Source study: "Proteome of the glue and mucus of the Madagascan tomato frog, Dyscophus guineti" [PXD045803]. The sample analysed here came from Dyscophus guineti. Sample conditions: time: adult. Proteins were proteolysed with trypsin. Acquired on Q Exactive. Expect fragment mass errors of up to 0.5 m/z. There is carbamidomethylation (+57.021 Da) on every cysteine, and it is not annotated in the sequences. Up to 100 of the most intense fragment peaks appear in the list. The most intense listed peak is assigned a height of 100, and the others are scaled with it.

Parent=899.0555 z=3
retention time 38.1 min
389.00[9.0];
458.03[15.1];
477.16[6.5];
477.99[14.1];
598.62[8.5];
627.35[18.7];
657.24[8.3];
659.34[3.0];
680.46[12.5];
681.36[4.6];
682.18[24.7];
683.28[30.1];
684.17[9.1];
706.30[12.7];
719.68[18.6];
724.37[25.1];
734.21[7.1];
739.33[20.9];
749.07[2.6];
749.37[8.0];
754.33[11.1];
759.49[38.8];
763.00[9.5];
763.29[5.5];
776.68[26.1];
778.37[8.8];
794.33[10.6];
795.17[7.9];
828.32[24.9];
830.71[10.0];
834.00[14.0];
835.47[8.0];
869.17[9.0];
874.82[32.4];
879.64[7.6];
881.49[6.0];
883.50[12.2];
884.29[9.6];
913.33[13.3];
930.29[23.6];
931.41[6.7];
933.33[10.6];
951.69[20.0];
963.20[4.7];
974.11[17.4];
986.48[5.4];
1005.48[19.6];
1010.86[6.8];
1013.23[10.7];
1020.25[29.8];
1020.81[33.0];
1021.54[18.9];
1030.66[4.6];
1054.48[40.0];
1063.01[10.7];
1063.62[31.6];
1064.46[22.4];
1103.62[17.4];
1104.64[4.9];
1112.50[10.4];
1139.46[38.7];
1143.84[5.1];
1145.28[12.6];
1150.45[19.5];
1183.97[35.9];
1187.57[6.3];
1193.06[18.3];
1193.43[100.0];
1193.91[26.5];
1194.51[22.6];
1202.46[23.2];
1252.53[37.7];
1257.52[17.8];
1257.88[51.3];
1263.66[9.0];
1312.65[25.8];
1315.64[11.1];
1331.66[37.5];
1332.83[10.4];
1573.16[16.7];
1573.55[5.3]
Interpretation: HNQDDAIDTLEIEGDVCLSCVEY
Reliability: confident
Other possibilities: n/a
Modifications: only the fixed ones
Elemental formula: C111H171N29O45S2
Calculated monoisotopic mass: 2694.1425 Da
Share of listed intensity explained: 34%
Bond coverage: 11 of 22
Residues the ladder does not order: H1-I7, D8-E11, E13-G14, C17-L18
Peaks accounted for:
  657.24 y5
  930.29 y7
  794.33 b7
  1252.53 b11
  683.28 b12^2
  776.68 b14^2
  834.00 b15^2
  883.50 b16^2
  1020.25 b18^2
  1063.62 b19^2
  1143.84 b20^2
  1193.43 b21^2
  1257.88 b22^2
  477.16 b4-H2O
  1010.86 b18-H2O^2
  1054.48 b19-H2O^2
  1183.97 b21-H2O^2
  881.49 a8
  931.41 y7 iso1